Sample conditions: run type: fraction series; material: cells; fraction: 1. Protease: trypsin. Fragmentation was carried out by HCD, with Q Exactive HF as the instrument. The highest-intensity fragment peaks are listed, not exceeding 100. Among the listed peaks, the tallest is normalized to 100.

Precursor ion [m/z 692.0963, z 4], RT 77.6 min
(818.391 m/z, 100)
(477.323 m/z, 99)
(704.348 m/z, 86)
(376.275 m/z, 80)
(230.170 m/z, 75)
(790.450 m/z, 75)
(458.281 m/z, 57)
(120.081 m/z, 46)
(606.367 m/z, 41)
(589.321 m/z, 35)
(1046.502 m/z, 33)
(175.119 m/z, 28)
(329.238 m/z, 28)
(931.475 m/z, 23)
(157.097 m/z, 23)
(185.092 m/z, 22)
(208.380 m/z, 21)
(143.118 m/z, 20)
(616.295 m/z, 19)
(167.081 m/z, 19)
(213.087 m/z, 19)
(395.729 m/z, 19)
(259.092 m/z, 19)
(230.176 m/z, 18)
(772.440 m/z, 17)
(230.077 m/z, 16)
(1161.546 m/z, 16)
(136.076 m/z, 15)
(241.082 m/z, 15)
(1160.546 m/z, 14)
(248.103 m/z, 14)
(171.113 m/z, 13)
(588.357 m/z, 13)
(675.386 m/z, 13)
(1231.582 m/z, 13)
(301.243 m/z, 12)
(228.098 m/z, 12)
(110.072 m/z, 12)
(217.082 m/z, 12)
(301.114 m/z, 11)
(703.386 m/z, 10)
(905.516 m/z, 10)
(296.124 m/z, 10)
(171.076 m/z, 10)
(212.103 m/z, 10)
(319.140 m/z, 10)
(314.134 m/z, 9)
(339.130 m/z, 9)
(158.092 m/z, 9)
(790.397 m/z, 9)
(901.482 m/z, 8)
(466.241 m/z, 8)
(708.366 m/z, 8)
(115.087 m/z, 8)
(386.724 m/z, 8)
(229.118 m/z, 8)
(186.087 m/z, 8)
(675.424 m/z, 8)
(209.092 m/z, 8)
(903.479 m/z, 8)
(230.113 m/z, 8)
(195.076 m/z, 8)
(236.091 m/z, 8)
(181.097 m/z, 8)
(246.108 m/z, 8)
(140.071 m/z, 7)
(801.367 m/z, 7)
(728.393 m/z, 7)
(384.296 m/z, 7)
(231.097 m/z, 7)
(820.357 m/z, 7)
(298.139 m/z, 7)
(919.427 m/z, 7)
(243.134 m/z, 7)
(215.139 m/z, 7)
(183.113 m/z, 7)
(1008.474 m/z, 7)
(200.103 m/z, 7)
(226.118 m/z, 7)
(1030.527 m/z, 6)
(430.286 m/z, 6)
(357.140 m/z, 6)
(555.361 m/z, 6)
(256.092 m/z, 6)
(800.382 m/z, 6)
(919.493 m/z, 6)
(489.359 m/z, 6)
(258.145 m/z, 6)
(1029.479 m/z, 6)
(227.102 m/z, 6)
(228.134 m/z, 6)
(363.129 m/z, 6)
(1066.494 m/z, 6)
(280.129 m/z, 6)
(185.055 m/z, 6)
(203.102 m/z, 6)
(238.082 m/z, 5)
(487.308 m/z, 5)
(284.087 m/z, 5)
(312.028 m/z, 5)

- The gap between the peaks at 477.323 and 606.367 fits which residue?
  The gap amounts to 129.044; the matching residue is glutamate (E) at residue mass 129.043.

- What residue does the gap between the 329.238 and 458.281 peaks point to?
  The gap comes to 129.043. The residue that fits is glutamate (E), residue mass 129.043.

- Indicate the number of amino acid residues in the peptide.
  21 amino acid residues.

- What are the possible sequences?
  [TMT6plex]-VEMDNLDNAQTSGIEEPSETK[TMT6plex]
Conf.: very high, 99%

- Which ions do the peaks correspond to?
  y1 at 376.275 | y2 at 477.323 | y3 at 606.367 | y5 at 790.450 | y5^2 at 395.729 | y6 at 919.493 | b1 at 329.238 | b2 at 458.281 | b3 at 589.321 | b4 at 704.348 | b5 at 818.391 | b6 at 931.475 | b7 at 1046.502 | b8 at 1160.546 | b9 at 1231.582 | y3-H2O at 588.357 | y4-H2O at 675.386 | y5-H2O at 772.440 | y5-H2O^2 at 386.724 | y6-H2O at 901.482 | y7-H2O at 1030.527 | b5-H2O at 800.382 | b5-NH3 at 801.367 | b7-NH3 at 1029.479 | a1 at 301.243 | a2 at 430.286 | a5 at 790.397 | a6 at 903.479 | internal GI-CO at 143.118 | internal PS-CO at 157.097 | internal NA-CO at 158.092 | internal PS-H2O at 167.081 | internal GI at 171.113 | internal PS at 185.092 | internal NA at 186.087 | internal AQ at 200.103 | internal ET-CO at 203.102 | internal EP-H2O at 209.092 | internal QT-H2O at 212.103 | internal ET-H2O at 213.087 | internal IE-CO at 215.139 | internal SE at 217.082 | internal EP at 227.102 | internal TSG-H2O at 228.098 | internal NL at 228.134 | internal LD at 229.118 | internal DN at 230.077 | internal QT at 230.113 | internal ET at 231.097 | internal EE-H2O at 241.082 | internal IE at 243.134 | internal TSG at 246.108 | internal SGI at 258.145 | internal EE at 259.092 | internal EPS-H2O at 296.124 | internal DNA at 301.114 | internal EPS at 314.134 | intact tag at 230.170 | b8 M+1 at 1161.546

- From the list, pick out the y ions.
  y1, y2, y3, y5 and y6.

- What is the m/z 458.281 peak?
  m/z 458.281 represents b2, namely the first 2 residues (VE), charge 1+.

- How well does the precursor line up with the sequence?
  Calculated m/z: 692.0942; error: +3.0 ppm.